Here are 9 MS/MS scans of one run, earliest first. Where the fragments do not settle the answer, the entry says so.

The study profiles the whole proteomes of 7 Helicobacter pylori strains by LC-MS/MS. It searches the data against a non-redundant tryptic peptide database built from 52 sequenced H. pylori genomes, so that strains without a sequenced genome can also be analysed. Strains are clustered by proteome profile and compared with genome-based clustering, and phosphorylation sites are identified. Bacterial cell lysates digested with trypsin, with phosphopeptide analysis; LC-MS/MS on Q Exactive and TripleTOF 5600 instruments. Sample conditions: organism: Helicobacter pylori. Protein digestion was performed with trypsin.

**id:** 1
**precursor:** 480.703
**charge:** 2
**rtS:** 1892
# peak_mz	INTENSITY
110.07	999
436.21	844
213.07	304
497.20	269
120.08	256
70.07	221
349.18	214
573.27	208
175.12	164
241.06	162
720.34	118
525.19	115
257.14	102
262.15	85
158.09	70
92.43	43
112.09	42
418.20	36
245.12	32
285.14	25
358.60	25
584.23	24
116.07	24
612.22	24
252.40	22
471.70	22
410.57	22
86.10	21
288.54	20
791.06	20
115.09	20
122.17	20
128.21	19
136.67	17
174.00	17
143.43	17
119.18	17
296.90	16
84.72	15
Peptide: C[Pyro-carbamidomethyl]PFHSSSR
Match confidence: 75%
Fragment annotation: {"70.07": "P immonium", "110.07": "H immonium", "112.09": "R-17 immonium", "120.08": "F immonium", "158.09": "y1-17", "175.12": "y1", "213.07": "a2", "241.06": "b2", "245.12": "y2-17", "257.14": "internal-FH-28", "262.15": "y2", "285.14": "internal-FH", "349.18": "y3", "418.20": "y4-18", "436.21": "y4", "471.70": "precursor-18^2", "497.20": "a4", "525.19": "b4", "573.27": "y5", "584.23": "a5", "612.22": "b5", "720.34": "y6"}

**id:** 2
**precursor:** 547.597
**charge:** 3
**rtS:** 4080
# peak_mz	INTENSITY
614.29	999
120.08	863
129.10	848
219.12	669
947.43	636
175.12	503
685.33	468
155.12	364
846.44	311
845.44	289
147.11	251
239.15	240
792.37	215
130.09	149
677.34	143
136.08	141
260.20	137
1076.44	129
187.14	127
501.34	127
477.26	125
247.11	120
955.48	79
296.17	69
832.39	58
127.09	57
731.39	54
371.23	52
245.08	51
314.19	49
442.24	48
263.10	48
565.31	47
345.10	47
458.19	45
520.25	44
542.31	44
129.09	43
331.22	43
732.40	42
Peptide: [Carbamidomethyl]-VREGDAFDEAYRR
Match confidence: 40%
Runners-up: VRE[Carbamidomethyl]GDAFDEAYRR (confidence 15%); VREGD[Carbamidomethyl]AFDEAYRR (confidence 15%)
Positional isomers that this scan does not fully resolve.
Fragment annotation for the first candidate: {"120.08": "F immonium", "129.10": "a1", "136.08": "Y immonium", "175.12": "y1", "245.08": "internal-DE", "263.10": "internal-FD", "296.17": "b2-17", "314.19": "y2-17", "331.22": "y2", "442.24": "b3", "477.26": "y3-17", "520.25": "internal-EAYR", "565.31": "y4", "614.29": "b5", "677.34": "y5-17", "685.33": "b6", "792.37": "y6-17", "832.39": "b7", "947.43": "b8", "1076.44": "b9"}

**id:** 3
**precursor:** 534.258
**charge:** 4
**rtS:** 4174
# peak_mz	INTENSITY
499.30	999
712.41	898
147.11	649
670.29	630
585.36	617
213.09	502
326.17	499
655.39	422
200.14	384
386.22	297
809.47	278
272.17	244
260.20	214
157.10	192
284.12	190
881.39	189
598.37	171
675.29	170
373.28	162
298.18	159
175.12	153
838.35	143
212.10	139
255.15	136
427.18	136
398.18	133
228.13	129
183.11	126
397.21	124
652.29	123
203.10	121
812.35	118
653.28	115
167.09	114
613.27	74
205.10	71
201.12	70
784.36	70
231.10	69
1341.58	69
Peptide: [Carbamidomethyl]-TMHTFHTEGAGGGHAPDIIK
Match confidence: 30%
Runners-up: TMH[Carbamidomethyl]TFHTEGAGGGHAPDIIK (confidence 5%)
Positional isomers that this scan does not fully resolve.
Fragment annotation for the first candidate: {"147.11": "y1", "260.20": "y2", "284.12": "internal-APD", "326.17": "internal-PDI", "373.28": "y3", "397.21": "internal-APDI", "427.18": "b3", "585.36": "y5", "675.29": "b5", "784.36": "a6", "812.35": "b6", "1341.58": "b13"}

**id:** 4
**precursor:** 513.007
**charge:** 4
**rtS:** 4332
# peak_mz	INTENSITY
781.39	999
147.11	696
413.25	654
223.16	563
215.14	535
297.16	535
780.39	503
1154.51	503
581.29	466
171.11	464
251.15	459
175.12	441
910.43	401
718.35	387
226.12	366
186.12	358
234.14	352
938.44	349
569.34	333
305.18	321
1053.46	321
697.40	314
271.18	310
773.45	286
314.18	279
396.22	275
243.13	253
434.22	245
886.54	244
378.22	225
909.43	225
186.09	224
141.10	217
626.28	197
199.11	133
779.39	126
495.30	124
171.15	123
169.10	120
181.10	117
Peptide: [Carbamidomethyl]-AGKVVGQTPTDGYHFEASK
Match confidence: 75%
Fragment annotation: {"147.11": "y1", "171.11": "internal-TP-28", "181.10": "internal-TP-18", "186.09": "b2", "186.12": "internal-GK", "199.11": "internal-TP", "234.14": "y2", "297.16": "b3-17", "305.18": "y3", "314.18": "b3", "396.22": "b4-17", "413.25": "b4", "434.22": "y4", "495.30": "b5-17", "569.34": "b6", "581.29": "y5", "626.28": "y11^2", "697.40": "b7", "718.35": "y6", "938.44": "y8", "1053.46": "y9", "1154.51": "y10"}

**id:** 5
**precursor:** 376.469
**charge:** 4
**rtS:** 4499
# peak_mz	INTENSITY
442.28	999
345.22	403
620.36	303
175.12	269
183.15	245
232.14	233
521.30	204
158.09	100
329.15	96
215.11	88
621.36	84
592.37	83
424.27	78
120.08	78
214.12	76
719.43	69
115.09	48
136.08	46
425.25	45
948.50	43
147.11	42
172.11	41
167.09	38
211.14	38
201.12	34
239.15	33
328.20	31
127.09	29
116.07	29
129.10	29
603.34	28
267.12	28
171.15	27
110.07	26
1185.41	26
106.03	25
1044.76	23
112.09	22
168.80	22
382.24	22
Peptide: [Carbamidomethyl]-VRHAVVNDLPLGR
Match confidence: 50%
Runners-up: VRH[Carbamidomethyl]AVVNDLPLGR (confidence 20%)
Positional isomers that this scan does not fully resolve.
Fragment annotation for the first candidate: {"110.07": "H immonium", "112.09": "R-17 immonium", "129.10": "a1", "158.09": "y1-17", "175.12": "y1", "183.15": "internal-LP-28", "211.14": "internal-LP", "214.12": "internal-VN", "215.11": "y2-17", "232.14": "y2", "328.20": "y3-17", "329.15": "internal-VND", "345.22": "y3", "424.27": "y4-18", "425.25": "y4-17", "442.28": "y4", "521.30": "b4", "592.37": "a5", "603.34": "b5-17", "620.36": "b5", "719.43": "b6", "948.50": "b8"}

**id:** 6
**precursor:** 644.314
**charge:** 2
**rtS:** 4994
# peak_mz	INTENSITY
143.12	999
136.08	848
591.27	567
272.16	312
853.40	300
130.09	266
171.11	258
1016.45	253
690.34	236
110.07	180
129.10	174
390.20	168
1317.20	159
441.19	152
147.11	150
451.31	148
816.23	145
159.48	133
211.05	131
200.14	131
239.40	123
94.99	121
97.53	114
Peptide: TGIYYVNSAD[Carbamidomethyl]K
Match confidence: 70%
Fragment annotation: {"129.10": "y1-18", "130.09": "y1-17", "136.08": "Y immonium", "143.12": "internal-GI-28", "147.11": "y1", "171.11": "internal-GI", "272.16": "b3", "390.20": "y3", "591.27": "y5", "690.34": "y6", "853.40": "y7", "1016.45": "y8"}

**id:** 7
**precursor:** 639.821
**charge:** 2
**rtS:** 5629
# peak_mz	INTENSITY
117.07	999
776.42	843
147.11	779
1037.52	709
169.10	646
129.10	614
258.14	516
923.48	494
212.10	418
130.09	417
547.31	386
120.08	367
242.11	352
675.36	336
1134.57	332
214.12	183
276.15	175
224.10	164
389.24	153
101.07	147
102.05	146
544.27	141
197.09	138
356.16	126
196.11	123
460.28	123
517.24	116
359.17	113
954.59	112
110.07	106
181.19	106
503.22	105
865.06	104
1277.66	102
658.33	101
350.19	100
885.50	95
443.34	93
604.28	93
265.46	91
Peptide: [Carbamidomethyl]-SPNFTQSALEK
Match confidence: 90%
Modified residues: carbamidomethylation on the N-terminus | Elemental formula: C55H87N15O20 | Calculated monoisotopic mass: 1277.6252 Da | Order taken from the database: none
Fragment annotation: {"101.07": "Q immonium", "102.05": "E immonium", "117.07": "a1", "120.08": "F immonium", "129.10": "y1-18", "130.09": "y1-17", "147.11": "y1", "212.10": "internal-PN", "214.12": "a2", "224.10": "b2-18", "242.11": "b2", "258.14": "y2-18", "276.15": "y2", "356.16": "b3", "359.17": "internal-PNF", "389.24": "y3", "460.28": "y4", "503.22": "b4", "547.31": "y5", "604.28": "b5", "658.33": "y6-17", "675.36": "y6", "776.42": "y7", "923.48": "y8", "1037.52": "y9", "1134.57": "y10"}

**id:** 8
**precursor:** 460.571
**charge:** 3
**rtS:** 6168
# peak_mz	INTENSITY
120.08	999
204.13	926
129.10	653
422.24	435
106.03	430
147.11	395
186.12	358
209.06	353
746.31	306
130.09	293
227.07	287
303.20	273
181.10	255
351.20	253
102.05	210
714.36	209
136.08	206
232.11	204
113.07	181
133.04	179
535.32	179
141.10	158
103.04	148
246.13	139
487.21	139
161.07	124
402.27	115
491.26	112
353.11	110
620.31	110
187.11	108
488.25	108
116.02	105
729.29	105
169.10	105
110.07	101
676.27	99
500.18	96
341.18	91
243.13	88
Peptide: [Carbamidomethyl]-C[Carbamidomethyl]VKEGDVIAFGK
Match confidence: 40%
Runners-up: C[Carbamidomethyl]VK[Carbamidomethyl]EGDVIAFGK (confidence 15%); C[Carbamidomethyl]VKE[Carbamidomethyl]GDVIAFGK (confidence 10%); C[Carbamidomethyl]VKEGD[Carbamidomethyl]VIAFGK (confidence 10%)
Positional isomers that this scan does not fully resolve.
Fragment annotation for the first candidate: {"102.05": "E immonium", "120.08": "F immonium", "129.10": "y1-18", "130.09": "y1-17", "133.04": "C(cam) immonium", "147.11": "y1", "186.12": "y2-18", "187.11": "y2-17", "204.13": "y2", "351.20": "y3", "422.24": "y4", "535.32": "y5", "729.29": "b6-17", "746.31": "b6"}

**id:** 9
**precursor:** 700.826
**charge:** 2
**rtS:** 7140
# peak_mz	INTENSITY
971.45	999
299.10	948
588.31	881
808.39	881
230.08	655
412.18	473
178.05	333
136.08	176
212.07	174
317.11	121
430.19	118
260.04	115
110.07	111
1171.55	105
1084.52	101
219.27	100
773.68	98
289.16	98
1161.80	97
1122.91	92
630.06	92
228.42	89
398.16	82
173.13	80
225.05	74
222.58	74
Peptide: [Carbamidomethyl]-DGSIYGYPTTGGR
Match confidence: 65%
Runners-up: D[Carbamidomethyl]GSIYGYPTTGGR (confidence 10%)
Positional isomers that this scan does not fully resolve.
Fragment annotation for the first candidate: {"136.08": "Y immonium", "212.07": "b2-18", "230.08": "b2", "289.16": "y3", "299.10": "b3-18", "317.11": "b3", "412.18": "b4-18", "430.19": "b4", "588.31": "y6", "808.39": "y8", "971.45": "y9"}